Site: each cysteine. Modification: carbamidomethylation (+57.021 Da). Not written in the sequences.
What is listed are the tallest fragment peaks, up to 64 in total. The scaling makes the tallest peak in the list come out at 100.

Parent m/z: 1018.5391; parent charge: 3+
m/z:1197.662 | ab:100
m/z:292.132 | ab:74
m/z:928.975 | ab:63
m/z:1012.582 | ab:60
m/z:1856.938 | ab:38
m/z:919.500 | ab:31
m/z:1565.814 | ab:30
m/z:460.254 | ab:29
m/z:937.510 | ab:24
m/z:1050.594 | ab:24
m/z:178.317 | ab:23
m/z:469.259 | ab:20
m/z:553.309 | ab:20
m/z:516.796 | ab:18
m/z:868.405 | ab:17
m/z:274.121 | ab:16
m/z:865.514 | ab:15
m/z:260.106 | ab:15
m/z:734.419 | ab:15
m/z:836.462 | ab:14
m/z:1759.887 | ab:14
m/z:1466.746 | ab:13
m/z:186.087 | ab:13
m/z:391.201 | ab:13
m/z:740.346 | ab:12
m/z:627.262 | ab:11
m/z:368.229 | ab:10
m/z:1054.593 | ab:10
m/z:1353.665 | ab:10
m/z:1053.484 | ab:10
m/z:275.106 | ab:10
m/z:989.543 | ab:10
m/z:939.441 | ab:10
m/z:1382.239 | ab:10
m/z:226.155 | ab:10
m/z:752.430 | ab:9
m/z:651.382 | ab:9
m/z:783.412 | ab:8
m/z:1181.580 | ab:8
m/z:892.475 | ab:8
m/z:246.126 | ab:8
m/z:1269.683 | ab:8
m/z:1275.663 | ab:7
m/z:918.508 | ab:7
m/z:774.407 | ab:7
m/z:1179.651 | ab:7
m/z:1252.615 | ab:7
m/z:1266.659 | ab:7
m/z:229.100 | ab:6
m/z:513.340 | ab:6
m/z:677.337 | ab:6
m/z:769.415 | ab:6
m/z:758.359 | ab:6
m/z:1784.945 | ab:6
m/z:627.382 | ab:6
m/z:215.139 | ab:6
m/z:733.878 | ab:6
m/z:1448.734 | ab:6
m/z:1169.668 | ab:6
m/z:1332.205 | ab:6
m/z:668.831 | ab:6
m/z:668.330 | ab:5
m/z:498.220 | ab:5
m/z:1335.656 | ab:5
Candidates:
1. GQPKAAPSVTLFPPSSEELQANKATLVCL - 90%
Calculated monoisotopic mass: 3052.5903 Da | Precursor error: +1.7 ppm | Intensity explained: 63% | Bonds covered: 13 of 28 | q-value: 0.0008
Matched peaks: 186.09 -> b2; 215.14 -> int(TL); 226.16 -> int(PK); 260.11 -> int(VC); 274.12 -> y2-H2O; 292.13 -> y2; 368.23 -> int(PKAA); 391.20 -> y3; 460.25 -> b10-H2O++; 469.26 -> b10++; 498.22 -> int(PPSSE); 516.80 -> b11-H2O++; 553.31 -> b6; 627.26 -> int(PPSSEE); 774.41 -> b16-H2O++; 783.41 -> b16++; 836.46 -> b9; 918.51 -> y8; 919.50 -> b10-H2O; 928.98 -> y17++; 937.51 -> b10; 989.54 -> y9; 1050.59 -> b11; 1169.67 -> a12; 1179.65 -> b12-H2O; 1197.66 -> b12; 1266.66 -> b25-H2O++; 1275.66 -> b25++; 1332.21 -> b26++; 1759.89 -> y16; 1856.94 -> y17

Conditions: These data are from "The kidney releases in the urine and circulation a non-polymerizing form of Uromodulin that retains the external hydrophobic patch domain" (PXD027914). Species: Homo sapiens. Recorded for this sample: method: Orbitrap Fusion Lumos, chymotrypsin digest, EThcD. Digestion enzyme: chymotrypsin. For these spectra the fragmentation method was HCD.